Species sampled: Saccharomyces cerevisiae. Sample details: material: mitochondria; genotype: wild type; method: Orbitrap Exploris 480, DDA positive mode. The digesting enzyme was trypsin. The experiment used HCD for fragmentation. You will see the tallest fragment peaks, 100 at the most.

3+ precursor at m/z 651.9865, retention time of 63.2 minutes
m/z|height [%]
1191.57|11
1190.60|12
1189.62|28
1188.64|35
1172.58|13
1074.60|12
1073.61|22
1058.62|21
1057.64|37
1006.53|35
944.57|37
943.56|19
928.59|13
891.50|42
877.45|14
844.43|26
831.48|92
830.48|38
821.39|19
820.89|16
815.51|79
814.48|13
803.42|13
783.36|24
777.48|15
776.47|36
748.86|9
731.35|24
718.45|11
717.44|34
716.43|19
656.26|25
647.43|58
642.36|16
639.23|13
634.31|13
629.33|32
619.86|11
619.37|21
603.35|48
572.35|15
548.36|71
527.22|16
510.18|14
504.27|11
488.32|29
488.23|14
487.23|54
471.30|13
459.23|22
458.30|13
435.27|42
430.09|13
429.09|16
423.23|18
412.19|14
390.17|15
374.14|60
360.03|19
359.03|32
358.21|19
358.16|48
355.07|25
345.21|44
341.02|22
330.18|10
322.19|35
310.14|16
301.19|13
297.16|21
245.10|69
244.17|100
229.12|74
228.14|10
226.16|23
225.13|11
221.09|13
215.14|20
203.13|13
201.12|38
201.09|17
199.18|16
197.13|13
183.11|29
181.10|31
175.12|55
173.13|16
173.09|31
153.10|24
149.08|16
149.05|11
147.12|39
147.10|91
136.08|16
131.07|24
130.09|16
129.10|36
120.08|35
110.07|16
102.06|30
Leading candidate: AELSGLNTEVVGIEDIEK + a potassium ion in place of a proton (+37.956 Da) (site open) - long shot, 35%
Neutral mass: 1952.938 Da
Peak labels: imm E (102.06) | y1-H2O (129.10) | y1-NH3 (130.09) | y1 (147.12) | a2 (173.09) | b2 (201.09) | y4 (504.27) | y13(2+) (748.86) | y7 (803.42) | y15(2+) (820.89) | y15(2+) M+1 (821.39) | y16(2+) (877.45)